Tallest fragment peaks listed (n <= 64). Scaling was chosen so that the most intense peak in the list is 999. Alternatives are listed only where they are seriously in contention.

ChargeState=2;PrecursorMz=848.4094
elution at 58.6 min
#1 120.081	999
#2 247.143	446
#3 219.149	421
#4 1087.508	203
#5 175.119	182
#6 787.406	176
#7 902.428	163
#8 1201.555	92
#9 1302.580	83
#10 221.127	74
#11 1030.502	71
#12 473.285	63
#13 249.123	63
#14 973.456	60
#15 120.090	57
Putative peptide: VFFTNGGADANENAIR
Probability: 99%
Formula: C73H110N22O25; Theoretical neutral mass: 1694.8012 Da; Mass error: +1.8 ppm; Explained intensity: 98%; Order not shown by the fragments: V1-F2, A10-E12, N13-I15
Identified fragments: 175.12 y1 +R | 473.29 y4 +NAI | 787.41 y7 +ANE | 902.43 y8 +D | 973.46 y9 +A | 1030.50 y10 +G | 1087.51 y11 +G | 1201.56 y12 +N | 1302.58 y13 +T | 247.14 b2 +VF | 219.15 a2 | 221.13 internal FT-CO | 249.12 internal FT | 120.08 immonium F

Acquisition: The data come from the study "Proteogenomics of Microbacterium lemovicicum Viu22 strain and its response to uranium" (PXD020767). In terms of species, the sample is from Microbacterium sp. LEw-1055. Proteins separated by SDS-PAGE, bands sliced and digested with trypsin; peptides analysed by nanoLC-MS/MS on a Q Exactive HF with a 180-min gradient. Recorded for this sample: strain: Viu22. The proteins had been digested by trypsin. Spectra were acquired on Q Exactive HF.